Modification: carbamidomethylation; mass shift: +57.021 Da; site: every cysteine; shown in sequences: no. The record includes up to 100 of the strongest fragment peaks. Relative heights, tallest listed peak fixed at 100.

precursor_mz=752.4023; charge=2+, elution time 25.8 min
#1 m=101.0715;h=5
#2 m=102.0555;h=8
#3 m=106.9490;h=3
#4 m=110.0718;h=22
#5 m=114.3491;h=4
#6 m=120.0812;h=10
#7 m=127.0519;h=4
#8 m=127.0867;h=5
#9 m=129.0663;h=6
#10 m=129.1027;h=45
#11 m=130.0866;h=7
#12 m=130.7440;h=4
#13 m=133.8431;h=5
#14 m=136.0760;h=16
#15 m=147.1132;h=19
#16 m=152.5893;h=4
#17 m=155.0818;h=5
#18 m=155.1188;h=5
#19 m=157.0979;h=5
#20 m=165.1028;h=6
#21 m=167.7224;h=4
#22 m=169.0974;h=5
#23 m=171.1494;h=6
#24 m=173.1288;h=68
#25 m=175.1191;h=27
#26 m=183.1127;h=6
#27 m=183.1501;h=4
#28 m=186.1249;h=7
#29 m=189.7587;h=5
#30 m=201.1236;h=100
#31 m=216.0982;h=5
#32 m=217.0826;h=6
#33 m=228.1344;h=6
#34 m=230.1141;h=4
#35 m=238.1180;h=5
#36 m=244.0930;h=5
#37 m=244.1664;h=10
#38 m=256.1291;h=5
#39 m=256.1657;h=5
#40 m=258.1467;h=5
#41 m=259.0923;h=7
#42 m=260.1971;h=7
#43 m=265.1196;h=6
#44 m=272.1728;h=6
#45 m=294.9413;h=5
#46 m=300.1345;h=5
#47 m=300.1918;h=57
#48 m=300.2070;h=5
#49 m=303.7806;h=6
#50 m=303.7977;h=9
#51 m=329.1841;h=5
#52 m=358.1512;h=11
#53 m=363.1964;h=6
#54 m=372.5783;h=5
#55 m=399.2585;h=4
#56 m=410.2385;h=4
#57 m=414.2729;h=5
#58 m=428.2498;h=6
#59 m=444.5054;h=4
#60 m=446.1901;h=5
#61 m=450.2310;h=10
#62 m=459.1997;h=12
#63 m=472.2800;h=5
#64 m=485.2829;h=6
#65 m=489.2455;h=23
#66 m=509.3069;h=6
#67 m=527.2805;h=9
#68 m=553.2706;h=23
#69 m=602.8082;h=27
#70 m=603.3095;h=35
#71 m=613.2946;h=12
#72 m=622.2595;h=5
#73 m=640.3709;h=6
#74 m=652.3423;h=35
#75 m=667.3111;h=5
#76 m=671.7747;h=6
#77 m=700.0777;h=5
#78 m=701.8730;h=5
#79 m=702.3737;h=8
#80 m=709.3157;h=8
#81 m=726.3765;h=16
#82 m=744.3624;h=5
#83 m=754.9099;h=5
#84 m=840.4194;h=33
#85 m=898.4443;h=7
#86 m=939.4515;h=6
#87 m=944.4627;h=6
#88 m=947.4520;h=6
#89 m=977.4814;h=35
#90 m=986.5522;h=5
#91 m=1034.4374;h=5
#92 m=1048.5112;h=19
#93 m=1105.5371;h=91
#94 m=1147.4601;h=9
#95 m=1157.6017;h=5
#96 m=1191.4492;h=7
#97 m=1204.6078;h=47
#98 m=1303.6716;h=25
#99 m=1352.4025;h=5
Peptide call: TVVVGAHNLYSSTR
How sure: 99%
Could also be: none in contention
Elemental formula: C65H106N20O21; Measured neutral mass: 1502.790 Da; Order not fixed by the main ion series: S12-T13
Fragment ions: 175.12: y1 | 363.20: y3 | 450.23: y4 | 613.29: y5 | 726.38: y6 | 840.42: y7 | 977.48: y8 | 489.25: y8++ | 1048.51: y9 | 1105.54: y10 | 553.27: y10++ | 1204.61: y11 | 602.81: y11++ | 1303.67: y12 | 652.34: y12++ | 701.87: y13++ | 201.12: b2 | 300.19: b3 | 399.26: b4 | 183.11: b2-H2O | 509.31: b6-H2O | 173.13: a2 | 101.07: int. GA-CO | 129.07: int. GA | 129.10: int. VG-CO | 157.10: int. VG | 228.13: int. NL | 256.17: int. VVG | 110.07: H immonium | 136.08: Y immonium | 603.31: y11++ 13C | 702.37: y13++ 13C

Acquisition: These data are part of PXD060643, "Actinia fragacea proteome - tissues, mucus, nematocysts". Biological source: Actinia fragacea. Recorded for this sample: extract: SDT buffer protein extract, trypsin digest. The protease here was trypsin. Measured on Q Exactive HF (HCD).